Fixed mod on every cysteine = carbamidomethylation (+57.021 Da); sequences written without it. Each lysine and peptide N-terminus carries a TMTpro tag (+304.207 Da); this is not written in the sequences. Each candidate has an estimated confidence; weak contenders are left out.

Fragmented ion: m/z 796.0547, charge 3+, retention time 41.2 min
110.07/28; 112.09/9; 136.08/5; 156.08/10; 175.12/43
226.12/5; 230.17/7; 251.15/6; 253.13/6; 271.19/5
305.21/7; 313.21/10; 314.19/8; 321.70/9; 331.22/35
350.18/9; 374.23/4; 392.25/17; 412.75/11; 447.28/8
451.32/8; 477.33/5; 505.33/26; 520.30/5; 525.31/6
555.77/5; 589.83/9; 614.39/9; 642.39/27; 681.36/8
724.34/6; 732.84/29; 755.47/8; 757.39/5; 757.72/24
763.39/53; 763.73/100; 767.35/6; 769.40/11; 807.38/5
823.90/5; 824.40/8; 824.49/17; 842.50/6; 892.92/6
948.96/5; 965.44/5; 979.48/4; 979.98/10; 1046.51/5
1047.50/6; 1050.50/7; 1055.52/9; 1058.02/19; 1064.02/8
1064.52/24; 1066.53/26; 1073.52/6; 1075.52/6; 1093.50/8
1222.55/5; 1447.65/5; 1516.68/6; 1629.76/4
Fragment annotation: {"imm H": 110.07, "imm R-NH3": 112.09, "imm Y": 136.08, "y1": 175.12, "int. PQ": 226.12, "int. LH": 251.15, "cleaved tag": 305.21, "y2-H2O": 313.21, "y2-NH3": 314.19, "b3²⁺": 321.70, "y2": 331.22, "b1": 392.25, "b5-H3PO4²⁺": 412.75, "a2": 477.33, "b2": 505.33, "b7-H3PO4²⁺": 525.31, "y9²⁺": 555.77, "b8-H3PO4²⁺": 589.83, "a3": 614.39, "b3": 642.39, "y12-NH3²⁺": 724.34, "y12²⁺": 732.84, "b4": 755.47, "p-H3PO4³⁺": 763.39, "p-H3PO4³⁺ M+1": 763.73, "y13-H3PO4²⁺": 767.35, "y6-NH3": 807.38, "y14-H3PO4²⁺": 823.90, "y6": 824.40, "b5-H3PO4": 824.49, "y16-H3PO4²⁺": 948.96, "y8-NH3": 965.44, "b15-H3PO4²⁺": 979.48, "b15-H3PO4²⁺ M+1": 979.98, "y9-NH3": 1093.50, "y10-NH3": 1222.55, "y12-NH3": 1447.65}
Peptide: SLHLS[+79.9663]PQEQSASYQDRR
Conf.: secure, 99%
Chemical formula: C91[13C]7H158N29[15N]2O36P; Error: +1.0 ppm; Bonds covered: 9 of 16; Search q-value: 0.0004; Species: Homo sapiens; Observed mass: 2385.142 Da; Order not shown by the fragments: P6-E8, Q9-A11, S12-D15

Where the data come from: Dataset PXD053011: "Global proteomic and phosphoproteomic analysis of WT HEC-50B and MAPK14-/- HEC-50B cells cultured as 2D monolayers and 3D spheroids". Sample source (organism): Homo sapiens. Experimental condition: strain: HEC-50B; material: cells; time: 12 days culture; extract: phosphopeptides (Fe-NTA enrichment); mixed conditions: wild type and MAPK14 knockout, 2D monolayer and 3D spheroid; fraction: 2. Cleaved with trypsin. Instrument: Orbitrap Exploris 480; fragmentation: HCD.